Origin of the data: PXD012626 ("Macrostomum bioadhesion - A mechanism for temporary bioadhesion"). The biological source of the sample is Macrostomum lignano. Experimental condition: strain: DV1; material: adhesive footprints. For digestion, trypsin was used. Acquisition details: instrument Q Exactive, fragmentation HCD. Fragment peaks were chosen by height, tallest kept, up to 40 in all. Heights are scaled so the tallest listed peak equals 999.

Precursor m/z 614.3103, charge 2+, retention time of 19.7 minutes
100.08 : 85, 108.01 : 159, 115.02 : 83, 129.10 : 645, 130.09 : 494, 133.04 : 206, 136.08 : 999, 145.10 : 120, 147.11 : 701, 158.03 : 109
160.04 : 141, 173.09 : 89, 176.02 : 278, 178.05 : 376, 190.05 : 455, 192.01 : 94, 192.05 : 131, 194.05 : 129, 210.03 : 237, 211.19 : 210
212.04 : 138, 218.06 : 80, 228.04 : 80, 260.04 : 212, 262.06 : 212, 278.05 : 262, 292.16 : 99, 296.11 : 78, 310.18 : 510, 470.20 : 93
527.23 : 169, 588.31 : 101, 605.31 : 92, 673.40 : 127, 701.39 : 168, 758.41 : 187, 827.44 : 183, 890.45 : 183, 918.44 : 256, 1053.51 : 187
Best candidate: ATSRTAIGC(+57.02)YK - secure, 99%
Modifications: carbamidomethylation on C9 | Elemental formula: C51H86N16O17S | Theoretical neutral mass: 1226.6078 Da | Explained intensity: 58% | Bonds covered: 6 of 10 | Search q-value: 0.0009 | Measured neutral mass: 1226.606 Da | Order not fixed by the main ion series: A1-T2, S3-A6
Fragment annotation: 147.11 is y1, 310.18 is y2, 470.20 is y3, 527.23 is y4, 173.09 is b2, 588.31 is b6, 701.39 is b7, 758.41 is b8, 918.44 is b9, 129.10 is y1-H2O, 130.09 is y1-NH3, 292.16 is y2-H2O, 145.10 is a2, 673.40 is a7, 890.45 is a9, 605.31 is precursor-H2O²⁺, 218.06 is int(GC(+57.02)), 133.04 is imm C(cam), 136.08 is imm Y